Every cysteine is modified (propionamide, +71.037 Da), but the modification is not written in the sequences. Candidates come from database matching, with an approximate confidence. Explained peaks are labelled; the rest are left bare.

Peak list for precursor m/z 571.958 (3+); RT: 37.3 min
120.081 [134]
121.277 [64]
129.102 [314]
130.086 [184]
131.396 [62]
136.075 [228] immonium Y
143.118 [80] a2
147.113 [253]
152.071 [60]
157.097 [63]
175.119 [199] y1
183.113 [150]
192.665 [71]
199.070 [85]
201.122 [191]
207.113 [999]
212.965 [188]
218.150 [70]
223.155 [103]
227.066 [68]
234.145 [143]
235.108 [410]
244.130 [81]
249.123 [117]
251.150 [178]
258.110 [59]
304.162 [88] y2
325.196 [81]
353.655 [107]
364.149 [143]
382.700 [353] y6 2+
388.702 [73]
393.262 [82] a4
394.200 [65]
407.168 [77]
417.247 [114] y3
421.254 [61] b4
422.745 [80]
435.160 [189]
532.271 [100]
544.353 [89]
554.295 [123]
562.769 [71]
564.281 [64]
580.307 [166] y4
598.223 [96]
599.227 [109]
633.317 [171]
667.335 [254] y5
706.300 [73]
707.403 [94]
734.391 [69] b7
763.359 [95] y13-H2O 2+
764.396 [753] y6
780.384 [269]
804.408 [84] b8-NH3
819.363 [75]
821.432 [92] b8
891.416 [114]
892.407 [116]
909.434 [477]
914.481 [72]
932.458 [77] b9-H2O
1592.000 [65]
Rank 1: LGLHQQGSEPSYLER
Assignment confidence: 99%
Lower-ranked matches: none
Theoretical neutral mass: 1712.8482 Da; Matched intensity: 28%; Bonds covered: 9 of 14; Protein: WD repeat-containing protein 18 (WDR18, Q3SZD4); Organism: Bos taurus; Measured neutral mass: 1712.852 Da; Order taken from the database: L1-H4, Q5-G7

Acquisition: organism=Bos taurus. Recorded for this sample: strain: German Holstein; material: kidney cortex and medulla; medium: total mixed ration, 15% crude protein. Enzymatic digestion was performed using trypsin. The mass spectrometer was Q Exactive HF.